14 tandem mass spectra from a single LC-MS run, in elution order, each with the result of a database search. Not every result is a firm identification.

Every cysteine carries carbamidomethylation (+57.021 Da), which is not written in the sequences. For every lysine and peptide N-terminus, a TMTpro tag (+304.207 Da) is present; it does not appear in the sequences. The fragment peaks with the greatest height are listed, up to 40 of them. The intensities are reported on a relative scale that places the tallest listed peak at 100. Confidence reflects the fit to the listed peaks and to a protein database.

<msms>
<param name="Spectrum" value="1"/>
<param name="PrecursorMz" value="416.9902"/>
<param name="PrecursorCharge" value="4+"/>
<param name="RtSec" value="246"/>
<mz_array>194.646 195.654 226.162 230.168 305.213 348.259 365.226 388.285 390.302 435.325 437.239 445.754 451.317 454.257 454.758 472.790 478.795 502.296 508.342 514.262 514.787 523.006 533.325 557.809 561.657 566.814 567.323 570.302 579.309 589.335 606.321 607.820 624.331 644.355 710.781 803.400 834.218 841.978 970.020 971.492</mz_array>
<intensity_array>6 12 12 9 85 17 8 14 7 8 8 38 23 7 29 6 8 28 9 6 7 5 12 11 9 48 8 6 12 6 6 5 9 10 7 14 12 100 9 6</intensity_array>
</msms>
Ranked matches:
* LDE(-h2o)LRDEGK (confidence 70%)
* LDELRD(-h2o)EGK (confidence 15%)
Positional isomers that this scan does not fully resolve.
Observed mass: 1663.932 Da
Matched peaks for the first candidate: intact tag (305.213); y7++ (566.814); y5-H2O++ (445.754); y5++ (454.758); y6-H2O++ (502.296); y1+ (451.317); y1++ (226.162); b2+ (533.325); b7++ (579.309); y7-H2O++ (557.809); b3+ (644.355); y2+ (508.342); y8++ (624.331); b6++ (514.787); a1+ (390.302); int. LRDE (514.262); b7-H2O++ (570.302); b8++ (607.820)

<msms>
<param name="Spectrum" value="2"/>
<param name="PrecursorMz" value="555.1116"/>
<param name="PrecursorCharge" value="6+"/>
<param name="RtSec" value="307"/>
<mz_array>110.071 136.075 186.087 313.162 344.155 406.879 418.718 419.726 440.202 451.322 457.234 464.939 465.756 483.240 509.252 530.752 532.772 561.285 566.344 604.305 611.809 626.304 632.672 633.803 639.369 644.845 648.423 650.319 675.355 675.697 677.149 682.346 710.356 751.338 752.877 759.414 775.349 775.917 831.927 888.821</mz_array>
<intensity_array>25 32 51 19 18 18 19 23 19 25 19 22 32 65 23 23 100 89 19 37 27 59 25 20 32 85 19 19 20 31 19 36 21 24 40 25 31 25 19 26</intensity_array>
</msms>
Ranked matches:
* HHQEEVGELLGQIQGSGAAQAQM(ox)QAETR as its M+2 isotope (confidence 90%)
Elemental formula: C131[13C]7H224N42[15N]2O49S
Monoisotopic mass: 3322.6285 Da
Observed mass: 3324.626 Da (M+2 peak)
Matched peaks: b6++ (532.772); b7++ (561.285); b5++ (483.240); y5+ (604.305); b9++ (682.346); y15++ (775.349); imm. H (110.071); y6+ (751.338); y9-H2O++ (530.752); y7++ (440.202); b4++ (418.718)

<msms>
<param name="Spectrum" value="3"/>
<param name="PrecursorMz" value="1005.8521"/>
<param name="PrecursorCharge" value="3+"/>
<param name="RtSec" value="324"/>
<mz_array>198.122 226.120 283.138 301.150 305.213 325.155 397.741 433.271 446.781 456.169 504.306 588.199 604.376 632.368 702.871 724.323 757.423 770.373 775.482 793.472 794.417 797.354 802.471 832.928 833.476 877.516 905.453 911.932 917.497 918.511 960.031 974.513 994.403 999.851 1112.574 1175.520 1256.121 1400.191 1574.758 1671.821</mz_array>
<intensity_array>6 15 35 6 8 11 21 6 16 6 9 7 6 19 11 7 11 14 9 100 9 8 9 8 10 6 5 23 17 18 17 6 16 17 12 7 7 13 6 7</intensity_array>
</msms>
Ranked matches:
* GAAGAGLDGPEGDQGPQGPQGVPGTSK as its M+2 isotope (confidence 90%)
Elemental formula: C115[13C]14H207N33[15N]4O45
Monoisotopic mass: 3012.5398 Da
Observed mass: 3014.534 Da (M+2 peak)
Matched peaks: y5+ (793.472); int. QGP (283.138); b5+ (632.368); b8+ (917.497); y6++ (446.781); y13++ (757.423); b7+ (802.471); b3+ (504.306); intact tag (305.213); b9+ (974.513); b2+ (433.271); a5+ (604.376)

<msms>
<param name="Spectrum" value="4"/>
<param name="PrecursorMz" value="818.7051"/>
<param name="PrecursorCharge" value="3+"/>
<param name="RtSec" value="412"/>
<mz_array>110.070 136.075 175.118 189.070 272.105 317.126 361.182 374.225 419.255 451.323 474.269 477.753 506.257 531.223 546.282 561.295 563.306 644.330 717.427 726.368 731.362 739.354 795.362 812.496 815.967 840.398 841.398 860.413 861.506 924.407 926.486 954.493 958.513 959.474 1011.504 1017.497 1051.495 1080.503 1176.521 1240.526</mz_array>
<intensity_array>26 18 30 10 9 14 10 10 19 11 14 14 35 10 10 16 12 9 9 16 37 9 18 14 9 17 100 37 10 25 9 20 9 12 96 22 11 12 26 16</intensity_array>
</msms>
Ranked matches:
* NGSYDIGMACGVESM(ox)SLADR as its M+1 isotope (confidence 99%)
Elemental formula: C93[13C]7H162N26[15N]2O37S3
Monoisotopic mass: 2452.0993 Da
Observed mass: 2453.093 Da (M+1 peak)
Matched peaks: b5+ (841.398); b7+ (1011.504); y7-CH4SO+ (731.362); y8-CH4SO+ (860.413); y1+ (175.118); y11-CH4SO+ (1176.521); y8+ (924.407); b6+ (954.493); b1+ (419.255); y7+ (795.362); imm. Y (136.075); y5+ (561.295); b4+ (726.368); y11+ (1240.526); y4+ (474.269); int. CGV (317.126); y9-CH4SO+ (959.474); b3+ (563.306); y10+ (1080.503); y3+ (361.182); int. GM (189.070); b3-NH3+ (546.282); y6-CH4SO+ (644.330); a6+ (926.486)

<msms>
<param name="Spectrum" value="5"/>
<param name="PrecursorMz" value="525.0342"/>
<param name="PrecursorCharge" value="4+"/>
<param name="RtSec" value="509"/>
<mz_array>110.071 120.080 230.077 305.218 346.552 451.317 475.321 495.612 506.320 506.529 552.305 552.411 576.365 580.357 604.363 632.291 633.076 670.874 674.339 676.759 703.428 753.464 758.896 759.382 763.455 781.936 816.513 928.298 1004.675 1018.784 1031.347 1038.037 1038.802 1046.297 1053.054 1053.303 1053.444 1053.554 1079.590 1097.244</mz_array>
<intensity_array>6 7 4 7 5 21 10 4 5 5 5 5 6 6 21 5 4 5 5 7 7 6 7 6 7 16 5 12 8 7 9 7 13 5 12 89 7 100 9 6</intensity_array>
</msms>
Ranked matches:
* VAEVLNDPENMEK as its M+1 isotope (confidence 99%)
Elemental formula: C78[13C]14H152N18[15N]4O30S
Monoisotopic mass: 2095.1117 Da
Observed mass: 2096.108 Da (M+1 peak)
Matched peaks: y1+ (451.317); b3+ (604.363); b2+ (475.321); b4+ (703.428); a3+ (576.365); y2+ (580.357); b5+ (816.513); y8-NH3++ (632.291)

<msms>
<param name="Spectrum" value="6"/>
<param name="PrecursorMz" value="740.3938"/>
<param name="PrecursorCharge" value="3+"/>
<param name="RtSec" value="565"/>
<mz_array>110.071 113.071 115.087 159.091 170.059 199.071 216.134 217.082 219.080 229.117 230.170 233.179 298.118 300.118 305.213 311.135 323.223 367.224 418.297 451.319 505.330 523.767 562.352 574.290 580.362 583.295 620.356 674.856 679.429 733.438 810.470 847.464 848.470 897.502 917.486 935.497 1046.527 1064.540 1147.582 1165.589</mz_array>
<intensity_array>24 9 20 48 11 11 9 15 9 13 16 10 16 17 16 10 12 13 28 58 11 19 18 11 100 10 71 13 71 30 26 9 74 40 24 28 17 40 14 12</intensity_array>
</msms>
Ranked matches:
* LSDLDSETRSMVEK as its M+1 isotope (confidence 90%)
Elemental formula: C81[13C]14H162N20[15N]4O33S
Monoisotopic mass: 2217.1808 Da
Observed mass: 2218.160 Da (M+1 peak)
Matched peaks: y2+ (580.362); b5+ (848.470); y3+ (679.429); b3+ (620.356); y1+ (451.319); b7+ (1064.540); y5+ (897.502); b4+ (733.438); b1+ (418.297); b6+ (935.497); y4+ (810.470); b6-H2O+ (917.486); y2-H2O+ (562.352); b7-H2O+ (1046.527); intact tag (305.213); int. SE (217.082); b8-H2O+ (1147.582); int. DL (229.117); b8+ (1165.589); b2+ (505.330); int. SE-H2O (199.071); int. SM (219.080)

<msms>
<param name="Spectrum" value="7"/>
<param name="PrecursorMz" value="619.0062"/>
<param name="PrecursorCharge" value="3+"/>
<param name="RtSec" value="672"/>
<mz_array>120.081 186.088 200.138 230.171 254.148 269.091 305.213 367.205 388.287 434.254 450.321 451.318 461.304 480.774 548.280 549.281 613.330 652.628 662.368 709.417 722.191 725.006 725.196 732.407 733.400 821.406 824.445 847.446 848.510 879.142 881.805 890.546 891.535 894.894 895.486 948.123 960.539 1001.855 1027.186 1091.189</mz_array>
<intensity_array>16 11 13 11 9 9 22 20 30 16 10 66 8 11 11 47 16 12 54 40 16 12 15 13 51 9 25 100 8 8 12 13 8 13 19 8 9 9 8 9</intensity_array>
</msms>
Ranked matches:
* EDIANLADE(-h2o)FK (confidence 80%)
* EDIANLAD(-h2o)EFK (confidence 10%)
Positional isomers that this scan does not fully resolve.
Observed mass: 1853.997 Da
Matched peaks for the first candidate: b5+ (847.446); y1+ (451.318); b3+ (662.368); b4+ (733.400); b2+ (549.281); y3+ (709.417); y4+ (824.445); intact tag (305.213); y5+ (895.486); imm. F (120.081); precursor-NH3+++ (613.330); b1+ (434.254); int. AN (186.088); b6+ (960.539)

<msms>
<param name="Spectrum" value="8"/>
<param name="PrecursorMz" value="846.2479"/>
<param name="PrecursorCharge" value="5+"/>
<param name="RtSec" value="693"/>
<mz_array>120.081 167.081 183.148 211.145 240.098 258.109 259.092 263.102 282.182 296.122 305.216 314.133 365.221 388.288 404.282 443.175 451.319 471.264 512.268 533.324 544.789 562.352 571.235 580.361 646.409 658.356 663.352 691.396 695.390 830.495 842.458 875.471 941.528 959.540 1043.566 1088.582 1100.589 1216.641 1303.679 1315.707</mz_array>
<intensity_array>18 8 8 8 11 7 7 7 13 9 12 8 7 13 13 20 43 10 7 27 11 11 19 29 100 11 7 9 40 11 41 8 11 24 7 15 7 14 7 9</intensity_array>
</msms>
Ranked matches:
* VELPSEEQVSGSQGPSEEKPAPLATEVFDEK as its M+1 isotope (confidence 90%)
Elemental formula: C167[13C]21H300N38[15N]6O64
Monoisotopic mass: 4225.2100 Da
Observed mass: 4226.203 Da (M+1 peak)
Matched peaks: b3+ (646.409); y1+ (451.319); y4+ (842.458); y3+ (695.390); y2+ (580.361); b2+ (533.324); b6+ (959.540); int. PSEE (443.175); int. PSEEQ (571.235); imm. F (120.081); b7+ (1088.582); b8+ (1216.641); b1+ (404.282); int. APL (282.182); intact tag (305.216); y5+ (941.528); y2-H2O+ (562.352); b5+ (830.495); int. EQ-H2O (240.098); y5++ (471.264); int. PSE-H2O (296.122); int. EEK (691.396); b9+ (1315.707); int. LP (211.145); int. PSE (314.133); int. LP-CO (183.148); int. PLATE (512.268); int. EQ (258.109); int. EE (259.092); int. FD (263.102); b19++ (1303.679)

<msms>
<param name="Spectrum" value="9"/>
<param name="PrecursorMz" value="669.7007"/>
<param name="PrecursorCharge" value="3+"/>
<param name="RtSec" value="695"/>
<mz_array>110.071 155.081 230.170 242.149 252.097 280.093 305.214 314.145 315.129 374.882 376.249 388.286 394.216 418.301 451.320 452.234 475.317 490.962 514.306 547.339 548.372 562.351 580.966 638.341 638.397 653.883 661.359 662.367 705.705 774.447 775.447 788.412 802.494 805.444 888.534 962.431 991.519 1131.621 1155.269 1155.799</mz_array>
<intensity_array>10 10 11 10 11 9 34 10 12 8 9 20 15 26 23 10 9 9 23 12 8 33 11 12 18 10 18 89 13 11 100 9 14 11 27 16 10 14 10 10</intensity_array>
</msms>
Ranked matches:
* LEDLLQDAQDE(-h2o)K (confidence 85%)
* LEDLLQDAQD(-h2o)EK (confidence 5%)
Positional isomers that this scan does not fully resolve.
Elemental formula: C75[13C]14H145N17[15N]4O30
Monoisotopic mass: 2006.0817 Da
Observed mass: 2006.080 Da
Matched peaks for the first candidate: b4+ (775.447); b3+ (662.367); intact tag (305.214); y2+ (562.351); b5+ (888.534); b1+ (418.301); y1+ (451.320); y4-H2O++ (394.216); b7+ (1131.621); b2+ (547.339); int. QDA (315.129); y4+ (805.444); int. LQ (242.149); y4-NH3+ (788.412)

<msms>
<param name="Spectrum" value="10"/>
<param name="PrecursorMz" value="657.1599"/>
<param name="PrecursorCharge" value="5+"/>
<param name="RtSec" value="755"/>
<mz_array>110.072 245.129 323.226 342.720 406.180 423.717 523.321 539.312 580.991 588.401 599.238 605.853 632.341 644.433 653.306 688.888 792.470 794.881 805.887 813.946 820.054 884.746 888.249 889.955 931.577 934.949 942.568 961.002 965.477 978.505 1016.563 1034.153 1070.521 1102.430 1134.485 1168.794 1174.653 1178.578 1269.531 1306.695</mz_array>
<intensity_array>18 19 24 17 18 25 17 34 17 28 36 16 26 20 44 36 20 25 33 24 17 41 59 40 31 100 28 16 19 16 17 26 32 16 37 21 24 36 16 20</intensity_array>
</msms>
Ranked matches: none found
Observed mass: 3280.763 Da

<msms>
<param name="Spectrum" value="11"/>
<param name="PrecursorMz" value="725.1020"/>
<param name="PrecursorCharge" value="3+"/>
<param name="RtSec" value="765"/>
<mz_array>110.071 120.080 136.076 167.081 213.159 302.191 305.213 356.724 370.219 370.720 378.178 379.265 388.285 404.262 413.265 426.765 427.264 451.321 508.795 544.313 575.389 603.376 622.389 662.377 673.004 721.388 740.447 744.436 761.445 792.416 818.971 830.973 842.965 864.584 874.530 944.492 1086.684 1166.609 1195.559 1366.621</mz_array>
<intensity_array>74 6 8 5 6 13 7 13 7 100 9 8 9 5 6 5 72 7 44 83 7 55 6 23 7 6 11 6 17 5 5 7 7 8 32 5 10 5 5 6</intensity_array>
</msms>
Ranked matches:
* GLQHLYALVLVN(-nh3)NK (confidence 35%)
* GLQHLYALVLVNN(-nh3)K (confidence 35%)
Positional isomers that this scan does not fully resolve.
Observed mass: 2172.284 Da
Matched peaks for the first candidate: b4++ (370.720); b7++ (544.313); imm. H (110.071); b5++ (427.264); b3+ (603.376); b6++ (508.795); y5+ (874.530); y3+ (662.377); y4+ (761.445); y7+ (1086.684); imm. Y (136.076); y1+ (451.321); intact tag (305.213); int. LV (213.159)

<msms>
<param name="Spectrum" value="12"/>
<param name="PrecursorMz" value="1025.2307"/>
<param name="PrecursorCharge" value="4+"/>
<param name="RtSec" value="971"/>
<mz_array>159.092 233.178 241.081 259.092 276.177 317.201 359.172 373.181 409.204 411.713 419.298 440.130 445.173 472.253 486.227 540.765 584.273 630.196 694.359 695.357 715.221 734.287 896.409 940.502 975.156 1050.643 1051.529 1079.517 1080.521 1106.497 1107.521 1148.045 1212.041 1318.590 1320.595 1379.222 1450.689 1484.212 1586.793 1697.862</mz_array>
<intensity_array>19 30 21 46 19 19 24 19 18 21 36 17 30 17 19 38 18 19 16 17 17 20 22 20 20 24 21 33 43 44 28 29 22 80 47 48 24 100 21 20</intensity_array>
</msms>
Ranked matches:
* TQCQAWEELEDQLPNFLEELPDCPCTLTQAR as its M+2 isotope (confidence 60%)
Observed mass: 4096.894 Da (M+2 peak)
Matched peaks: y11+ (1318.590); b8-NH3+ (1320.595); y9+ (1106.497); b6+ 13C (1080.521); b6+ (1079.517); int. WEE (445.173); int. PNF (359.172); b9+ (1450.689); a6+ (1051.529); int. PDCPC (630.196); imm. W (159.092); int. LPNF (472.253); b3+ 13C (695.357); b3+ (694.359)

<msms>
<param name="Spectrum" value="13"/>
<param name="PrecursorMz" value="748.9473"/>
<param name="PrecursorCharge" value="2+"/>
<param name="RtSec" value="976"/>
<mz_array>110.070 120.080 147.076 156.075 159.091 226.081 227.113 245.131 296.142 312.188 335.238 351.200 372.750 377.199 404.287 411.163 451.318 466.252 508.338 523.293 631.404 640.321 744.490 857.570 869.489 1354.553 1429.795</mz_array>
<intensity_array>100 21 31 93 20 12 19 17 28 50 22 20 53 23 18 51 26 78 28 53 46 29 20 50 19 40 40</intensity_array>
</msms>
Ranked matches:
* VLNLLWNLAH (confidence 99%)
Elemental formula: C65[13C]7H114N16[15N]2O16
Monoisotopic mass: 1495.8836 Da
Observed mass: 1495.880 Da
Termini: one end was not made by the enzyme
Matched peaks: imm. H (110.070); y1+ (156.075); b5+ (857.570); b3+ (631.404); y5+ (640.321); y6++ (377.199); b4+ (744.490); imm. W (159.091); y2+ (227.113); b1+ (404.287)

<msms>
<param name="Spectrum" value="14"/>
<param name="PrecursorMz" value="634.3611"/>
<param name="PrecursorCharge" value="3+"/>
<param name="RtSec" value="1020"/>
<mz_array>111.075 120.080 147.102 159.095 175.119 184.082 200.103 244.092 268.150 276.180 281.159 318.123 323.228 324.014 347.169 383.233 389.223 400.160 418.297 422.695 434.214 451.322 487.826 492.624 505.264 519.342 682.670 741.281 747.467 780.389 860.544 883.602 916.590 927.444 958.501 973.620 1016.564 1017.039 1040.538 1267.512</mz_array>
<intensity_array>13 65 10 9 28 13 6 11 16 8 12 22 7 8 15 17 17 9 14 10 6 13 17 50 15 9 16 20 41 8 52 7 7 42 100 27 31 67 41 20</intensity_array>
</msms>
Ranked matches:
* ITDIIIFFQAVCR as its M+1 isotope (confidence 99%)
Elemental formula: C82[13C]7H143N19[15N]2O22S
Monoisotopic mass: 1899.0613 Da
Observed mass: 1900.061 Da (M+1 peak)
Matched peaks: imm. F (120.080); b5+ (860.544); y7+ (927.444); y8+ (1040.538); b4+ (747.467); y1+ (175.119); b6+ (973.620); y2-NH3+ (318.123); y4+ (505.264); b1+ (418.297); b2+ (519.342); y6+ (780.389); y3+ (434.214); int. QA (200.103)

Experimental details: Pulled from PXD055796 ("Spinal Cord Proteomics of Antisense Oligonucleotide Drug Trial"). The sample was sourced from Homo sapiens. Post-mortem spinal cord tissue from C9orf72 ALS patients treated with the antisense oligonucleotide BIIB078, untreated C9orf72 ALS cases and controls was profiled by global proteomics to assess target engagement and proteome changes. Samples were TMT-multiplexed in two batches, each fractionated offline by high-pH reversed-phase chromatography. The sample: run type: fraction series; material: spinal cord tissue; extract: high-pH reversed-phase peptide fraction; fraction: 60. Proteins were subjected to digestion with trypsin. For these measurements the instrument was Orbitrap Astral and fragmentation was done by HCD.